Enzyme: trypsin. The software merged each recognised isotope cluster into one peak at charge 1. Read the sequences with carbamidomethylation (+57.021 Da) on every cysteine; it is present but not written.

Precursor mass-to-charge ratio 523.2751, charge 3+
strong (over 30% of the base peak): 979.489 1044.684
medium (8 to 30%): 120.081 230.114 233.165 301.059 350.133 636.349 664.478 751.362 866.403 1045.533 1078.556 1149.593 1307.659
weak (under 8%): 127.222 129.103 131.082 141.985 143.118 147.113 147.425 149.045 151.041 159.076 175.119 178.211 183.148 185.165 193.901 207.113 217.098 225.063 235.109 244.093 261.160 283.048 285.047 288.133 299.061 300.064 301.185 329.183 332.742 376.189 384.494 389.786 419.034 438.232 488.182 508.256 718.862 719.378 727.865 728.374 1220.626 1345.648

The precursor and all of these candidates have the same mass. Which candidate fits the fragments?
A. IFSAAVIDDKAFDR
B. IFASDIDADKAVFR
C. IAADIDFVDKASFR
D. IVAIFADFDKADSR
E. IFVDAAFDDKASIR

A, IFSAAVIDDKAFDR. Count the b and y ions that match: 13 for A, 5 for B, 2 for C, 2 for D and 4 for E.

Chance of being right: 99%
Identified fragments: {"immonium F": 120.081, "internal SA-CO": 131.082, "internal SA": 159.076, "y1": 175.119, "internal FS-CO": 207.113, "internal FS-H2O": 217.098, "internal SAA": 230.114, "a2": 233.165, "internal FS": 235.109, "b2": 261.160, "internal SAAV": 329.183, "y6(2+)": 376.189, "y4": 508.256, "y5": 636.349, "y13-H2O(2+)": 718.862, "y13(2+)": 727.865, "y6": 751.362, "y7": 866.403, "y8": 979.489, "y9": 1078.556, "y10": 1149.593, "y11": 1220.626, "y12": 1307.659}